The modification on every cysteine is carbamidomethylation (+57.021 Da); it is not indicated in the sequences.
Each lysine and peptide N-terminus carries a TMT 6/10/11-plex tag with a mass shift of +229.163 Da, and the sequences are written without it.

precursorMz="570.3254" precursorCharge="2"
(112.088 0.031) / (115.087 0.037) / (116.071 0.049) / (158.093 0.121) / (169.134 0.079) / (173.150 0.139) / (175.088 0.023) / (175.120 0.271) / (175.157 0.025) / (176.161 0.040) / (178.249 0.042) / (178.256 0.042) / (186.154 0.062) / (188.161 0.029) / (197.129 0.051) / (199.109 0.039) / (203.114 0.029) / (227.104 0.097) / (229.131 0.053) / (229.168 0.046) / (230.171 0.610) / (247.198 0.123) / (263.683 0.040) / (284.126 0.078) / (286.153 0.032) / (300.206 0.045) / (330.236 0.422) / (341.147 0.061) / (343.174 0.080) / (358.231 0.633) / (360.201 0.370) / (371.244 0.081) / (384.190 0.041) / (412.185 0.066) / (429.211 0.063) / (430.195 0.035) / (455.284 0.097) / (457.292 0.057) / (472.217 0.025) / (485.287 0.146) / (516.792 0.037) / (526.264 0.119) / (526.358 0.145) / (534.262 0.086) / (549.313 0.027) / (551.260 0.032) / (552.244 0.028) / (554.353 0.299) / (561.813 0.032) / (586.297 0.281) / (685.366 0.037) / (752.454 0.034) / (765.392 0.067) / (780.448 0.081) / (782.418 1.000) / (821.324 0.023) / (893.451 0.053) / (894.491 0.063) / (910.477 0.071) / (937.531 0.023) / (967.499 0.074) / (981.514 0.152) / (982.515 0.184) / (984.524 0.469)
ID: QPVPEGGAR
Assignment confidence: very high, 99%
Close rivals: none
PTMs: only the fixed ones
Formula: C46[13C]4H83N14[15N]O15
Theoretical neutral mass: 1138.6298 Da
Intensity explained: 67%
Cleavages seen: 6 of 8
From protein: Methyltransferase type 11 (Dhaf_1914, B8FR39)
Species: Desulfitobacterium hafniense
Residues the ladder does not order: P4-E5
Labelled peaks:
- 112.09: immonium R-17
- 158.09: y1-17
- 169.13: PV-28 internal
- 175.12: y1
- 197.13: PV internal
- 199.11: PE-28 internal
- 227.10: PE internal
- 229.13: y2-17
- 230.17: tag ion
- 284.13: PEG internal
- 286.15: y3-17
- 330.24: a1
- 341.15: PEGG internal
- 343.17: y4-17
- 358.23: b1
- 360.20: y4
- 412.19: PEGGA internal
- 455.28: b2
- 472.22: y5-17
- 526.36: a3
- 554.35: b3
- 561.81: parent-17^2
- 586.30: y6
- 685.37: y7
- 752.45: a5
- 765.39: y8-17
- 780.45: b5
- 782.42: y8
- 894.49: b7

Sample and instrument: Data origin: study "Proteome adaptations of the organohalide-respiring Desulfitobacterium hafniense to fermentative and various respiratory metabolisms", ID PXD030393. The sample was sourced from Desulfitobacterium hafniense DCB-2. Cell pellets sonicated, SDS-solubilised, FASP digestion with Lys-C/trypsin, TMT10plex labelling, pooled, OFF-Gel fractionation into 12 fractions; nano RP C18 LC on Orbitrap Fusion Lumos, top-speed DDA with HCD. Experimental condition: strain: DCB-2; material: cells; extract: OFF-Gel peptide fraction; fraction: 07. Proteolytic enzyme: trypsin. How were the spectra acquired? On Orbitrap Fusion Lumos, using HCD.